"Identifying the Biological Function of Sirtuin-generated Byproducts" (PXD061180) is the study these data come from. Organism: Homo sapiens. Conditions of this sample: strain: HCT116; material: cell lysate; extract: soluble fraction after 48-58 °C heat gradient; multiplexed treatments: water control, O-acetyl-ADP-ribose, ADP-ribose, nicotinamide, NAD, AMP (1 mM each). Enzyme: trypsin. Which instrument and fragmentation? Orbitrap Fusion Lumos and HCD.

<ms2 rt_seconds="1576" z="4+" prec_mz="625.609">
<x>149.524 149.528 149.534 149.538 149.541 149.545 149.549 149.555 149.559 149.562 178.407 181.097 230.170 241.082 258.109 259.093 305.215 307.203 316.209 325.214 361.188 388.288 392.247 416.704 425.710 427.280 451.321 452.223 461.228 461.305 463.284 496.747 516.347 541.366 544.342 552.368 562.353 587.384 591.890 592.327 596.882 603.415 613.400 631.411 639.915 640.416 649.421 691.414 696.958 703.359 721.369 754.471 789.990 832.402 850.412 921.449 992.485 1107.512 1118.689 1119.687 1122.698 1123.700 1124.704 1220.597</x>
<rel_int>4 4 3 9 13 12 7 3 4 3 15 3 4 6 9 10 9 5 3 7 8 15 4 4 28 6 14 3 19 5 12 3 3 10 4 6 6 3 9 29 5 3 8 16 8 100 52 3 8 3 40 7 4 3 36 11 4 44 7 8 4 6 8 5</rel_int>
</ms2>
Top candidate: (tmtpro)-SAEEEAADLPTK(tmtpro)PTK(tmtpro), probability 0.99
Modifications: a TMTpro tag on the N-terminus, a TMTpro tag on K12 and a TMTpro tag on K15
Intensity explained: 65%
Bond coverage: 14 of 14
Species: Homo sapiens
Precursor neutral mass: 2498.407 Da
Marked peaks: y1 (451.321), y2 (552.368), y3 (649.421), y3²⁺ (325.214), y4²⁺ (541.366), y5²⁺ (591.890), y6²⁺ (640.416), y6³⁺ (427.280), y7²⁺ (696.958), y8²⁺ (754.471), y9²⁺ (789.990), b1 (392.247), b2 (463.284), b3 (592.327), b4 (721.369), b5 (850.412), b6 (921.449), b7 (992.485), b8 (1107.512), b9 (1220.597), y3-H2O (631.411), y3-H2O²⁺ (316.209), b4-H2O (703.359), b5-H2O (832.402), int EE-H2O (241.082), int AAD (258.109), int EE (259.093), tag ion (305.215)